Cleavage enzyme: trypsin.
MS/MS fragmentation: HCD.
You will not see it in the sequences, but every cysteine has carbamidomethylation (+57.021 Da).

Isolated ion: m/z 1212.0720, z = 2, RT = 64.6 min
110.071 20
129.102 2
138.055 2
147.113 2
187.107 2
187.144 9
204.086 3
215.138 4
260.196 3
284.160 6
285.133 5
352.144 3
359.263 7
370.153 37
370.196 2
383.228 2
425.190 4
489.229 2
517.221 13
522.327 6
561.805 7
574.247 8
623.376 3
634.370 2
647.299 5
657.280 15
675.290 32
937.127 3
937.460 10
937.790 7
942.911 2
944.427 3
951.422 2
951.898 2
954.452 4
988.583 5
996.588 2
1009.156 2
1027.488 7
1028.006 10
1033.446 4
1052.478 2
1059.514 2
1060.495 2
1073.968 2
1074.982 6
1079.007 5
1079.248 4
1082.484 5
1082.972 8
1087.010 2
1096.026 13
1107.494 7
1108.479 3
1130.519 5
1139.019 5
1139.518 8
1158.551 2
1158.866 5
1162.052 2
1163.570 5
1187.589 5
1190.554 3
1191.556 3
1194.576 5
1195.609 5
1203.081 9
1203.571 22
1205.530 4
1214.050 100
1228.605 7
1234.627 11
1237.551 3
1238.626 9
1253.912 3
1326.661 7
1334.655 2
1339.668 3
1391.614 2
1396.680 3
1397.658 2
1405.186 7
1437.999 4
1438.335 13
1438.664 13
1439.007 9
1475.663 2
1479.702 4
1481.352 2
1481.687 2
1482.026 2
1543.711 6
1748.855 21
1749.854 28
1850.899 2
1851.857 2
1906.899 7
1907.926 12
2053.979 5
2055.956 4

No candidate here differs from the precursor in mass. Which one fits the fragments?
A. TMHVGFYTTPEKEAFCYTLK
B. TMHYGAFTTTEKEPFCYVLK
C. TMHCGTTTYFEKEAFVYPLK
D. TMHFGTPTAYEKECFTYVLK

TMHFGTPTAYEKECFTYVLK, option D. Series b and y, matched ions: 8 for A, 11 for B, 8 for C and 21 for D.

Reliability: 99%
Annotated peaks: 147.113 is y(1), 260.196 is y(2), 359.263 is y(3), 522.327 is y(4), 623.376 is y(5), 1059.514 is y(8), 1479.702 is y(11), 1748.855 is y(14), 1906.899 is y(16), 2053.979 is y(17), 1027.488 is y(17)^2, 1096.026 is y(18)^2, 370.153 is b(3), 517.221 is b(4), 574.247 is b(5), 675.290 is b(6), 944.427 is b(9), 1107.494 is b(10), 951.422 is b(16)^2, 1082.484 is b(18)^2, 1139.019 is b(19)^2, 129.102 is y(1)-H2O, 1087.010 is y(18)-H2O^2, 352.144 is b(3)-H2O, 657.280 is b(6)-H2O, 1475.663 is b(13)-H2O, 1073.968 is b(18)-NH3^2, 1130.519 is b(19)-NH3^2, 489.229 is a(4), 647.299 is a(6), 1203.081 is precursor-H2O^2, 1203.571 is precursor-NH3^2, 110.071 is immonium H, 1139.518 is b(19)^2 13C, 1749.854 is y(14) 13C